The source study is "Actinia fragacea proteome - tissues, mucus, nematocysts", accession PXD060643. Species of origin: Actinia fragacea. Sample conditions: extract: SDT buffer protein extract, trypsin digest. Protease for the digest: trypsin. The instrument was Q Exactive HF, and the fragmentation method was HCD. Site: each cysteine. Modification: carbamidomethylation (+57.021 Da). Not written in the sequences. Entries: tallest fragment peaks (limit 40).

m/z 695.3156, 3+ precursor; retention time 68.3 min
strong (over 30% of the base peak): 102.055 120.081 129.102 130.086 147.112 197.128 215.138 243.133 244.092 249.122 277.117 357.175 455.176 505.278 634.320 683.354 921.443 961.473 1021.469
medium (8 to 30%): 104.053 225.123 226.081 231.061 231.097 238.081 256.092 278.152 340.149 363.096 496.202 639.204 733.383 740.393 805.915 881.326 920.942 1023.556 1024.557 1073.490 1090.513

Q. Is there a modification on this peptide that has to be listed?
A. No, there is none to report.

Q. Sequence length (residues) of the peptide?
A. Length: 17 residues.

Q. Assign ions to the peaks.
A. 102.055 imm E; 120.081 imm F; 634.320 y5; 147.112 y1; 961.473 y8; 249.122 a2; 277.117 b2; 129.102 y1-H2O; 505.278 y4; 130.086 y1-NH3; 357.175 internal LEN; 881.326 b7; 104.053 imm M; 733.383 y6; 363.096 internal SDC; 278.152 y2; 1090.513 y9; 1073.490 y9-NH3; 639.204 b5

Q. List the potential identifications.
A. FESDCIELENNVENLMK, very high

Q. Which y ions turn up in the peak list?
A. y1, y2, y4, y5, y6, y8 and y9.

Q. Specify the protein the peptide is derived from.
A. Myosin heavy chain, striated muscle-like isoform X1 (LOC116299520, A0A6P8IE54, Actinia tenebrosa), residues 1608 to 1624.

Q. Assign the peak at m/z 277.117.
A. The signal at m/z 277.117 is annotated b2: the first 2 residues (FE), charge 1+.